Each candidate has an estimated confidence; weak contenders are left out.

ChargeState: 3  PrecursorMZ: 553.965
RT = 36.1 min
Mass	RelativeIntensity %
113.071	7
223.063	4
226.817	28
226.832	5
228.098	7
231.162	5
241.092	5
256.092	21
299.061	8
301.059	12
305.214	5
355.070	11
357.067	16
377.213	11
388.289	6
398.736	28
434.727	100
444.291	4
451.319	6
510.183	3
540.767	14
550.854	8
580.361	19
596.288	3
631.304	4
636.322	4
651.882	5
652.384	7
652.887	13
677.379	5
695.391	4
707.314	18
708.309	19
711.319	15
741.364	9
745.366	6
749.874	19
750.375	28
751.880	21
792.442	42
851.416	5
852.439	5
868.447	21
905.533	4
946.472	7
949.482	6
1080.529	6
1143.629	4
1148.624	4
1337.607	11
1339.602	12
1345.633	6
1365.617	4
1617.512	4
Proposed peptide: (tmtpro)-RYEDPDK(tmtpro)E
Certainty: secure, 99%
Theoretical neutral mass: 1658.8761 Da | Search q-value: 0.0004 | Observed mass: 1658.873 Da | Residues the ladder does not order: Y2-E3, K7-E8
Fragment assignments:
  580.361 y2
  695.391 y3
  792.442 y4
  231.162 b1++
  377.213 b3++
  868.447 b4
  434.727 b4++
  1080.529 b6
  540.767 b6++
  677.379 y3-H2O
  851.416 b4-NH3
  305.214 cleaved tag

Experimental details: The proteins had been digested by trypsin. Instrument used: Orbitrap Fusion Lumos.